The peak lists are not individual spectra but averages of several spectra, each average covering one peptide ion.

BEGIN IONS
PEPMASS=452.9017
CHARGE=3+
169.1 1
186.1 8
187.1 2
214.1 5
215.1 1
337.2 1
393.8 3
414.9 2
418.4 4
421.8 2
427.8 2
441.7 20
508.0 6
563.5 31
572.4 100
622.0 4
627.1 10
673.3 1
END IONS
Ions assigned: y5 (673.3), y6++ +L (393.8), y8++ +DI (508.0), y9++ +E (572.4), y10++ +V (622.0), b2 +NV (214.1), y9-H2O++ (563.5), a2 (186.1), y7-NH3++ or y7-H2O++ (441.7)
Suggested sequence: NVEDILNHFQK - near certain
Backbone bonds with an ion: 5 of 10 | Order not fixed by the main ion series: D4-I5, N7-K11

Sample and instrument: Taxon: Schizosaccharomyces pombe. Fragment ions were generated by CID. Fragment masses are of low resolution, good to about 0.5 m/z.